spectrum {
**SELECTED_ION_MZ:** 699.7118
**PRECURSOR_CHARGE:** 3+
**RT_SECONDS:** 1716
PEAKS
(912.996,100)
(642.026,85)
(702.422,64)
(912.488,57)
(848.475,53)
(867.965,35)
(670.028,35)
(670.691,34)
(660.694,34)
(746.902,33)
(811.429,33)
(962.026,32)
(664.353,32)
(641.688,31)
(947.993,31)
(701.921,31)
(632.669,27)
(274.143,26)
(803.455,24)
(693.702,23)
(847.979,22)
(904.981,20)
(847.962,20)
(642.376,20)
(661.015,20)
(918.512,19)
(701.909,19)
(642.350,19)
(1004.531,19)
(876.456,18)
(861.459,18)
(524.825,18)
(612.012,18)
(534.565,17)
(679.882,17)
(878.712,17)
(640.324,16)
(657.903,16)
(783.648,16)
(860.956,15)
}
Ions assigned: 524.825 = y9(2+), 701.921 = y12(2+), 847.979 = y14(2+), 912.488 = y15(2+), 962.026 = y16(2+), 641.688 = y16(3+), 274.143 = b3, 947.993 = b16(2+), 1004.531 = b17(2+), 693.702 = p-H2O(3+), 912.996 = y15(2+) M+1
Likeliest peptide: SSVEYEPKEKTFDKILIA
P(correct): 0.90
Other candidates: none close
Chemical formula: C96H153N21O31
Bond coverage: 7 of 17
Observed mass: 2096.114 Da
Stretches of unproven order: Y5-E6, P7-E9, K10-L16

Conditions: Sample from Mus musculus. Experimental condition: material: liver; extract: endogenous peptide extract. The analysis was done without digesting the sample with a protease. Acquisition was done on timsTOF HT.